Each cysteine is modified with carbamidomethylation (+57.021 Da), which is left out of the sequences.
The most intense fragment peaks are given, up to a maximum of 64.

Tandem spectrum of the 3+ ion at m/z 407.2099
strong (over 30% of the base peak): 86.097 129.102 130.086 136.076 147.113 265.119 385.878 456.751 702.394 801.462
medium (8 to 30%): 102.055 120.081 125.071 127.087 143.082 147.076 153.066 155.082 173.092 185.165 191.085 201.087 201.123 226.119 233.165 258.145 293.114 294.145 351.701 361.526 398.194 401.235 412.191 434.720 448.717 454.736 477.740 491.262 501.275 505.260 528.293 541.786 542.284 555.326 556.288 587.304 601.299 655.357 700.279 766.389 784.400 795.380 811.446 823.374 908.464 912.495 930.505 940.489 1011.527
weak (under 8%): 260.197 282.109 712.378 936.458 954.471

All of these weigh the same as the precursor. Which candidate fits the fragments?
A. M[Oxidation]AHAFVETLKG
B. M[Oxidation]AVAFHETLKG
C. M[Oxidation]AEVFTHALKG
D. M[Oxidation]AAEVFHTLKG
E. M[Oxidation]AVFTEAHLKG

D fits best. Number of matched b and y ions: 1 for A, 1 for B, 1 for C, 7 for D and 1 for E.

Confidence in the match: near certain
Matched peaks: 555.326 (y(5)), 702.394 (y(6)), 351.701 (y(6)++), 801.462 (y(7)), 401.235 (y(7)++), 930.505 (y(8)), 501.275 (y(9)++), 201.123 (y(4)-NH3++), 912.495 (y(8)-H2O), 456.751 (y(8)-H2O++), 155.082 (b(2)-CH4SO), 226.119 (b(3)-CH4SO), 601.299 (b(6)-CH4SO), 191.085 (a(2)), 385.878 (precursor-CH4SO+++), 86.097 (Imm-L/I), 102.055 (Imm-E), 120.081 (Imm-F)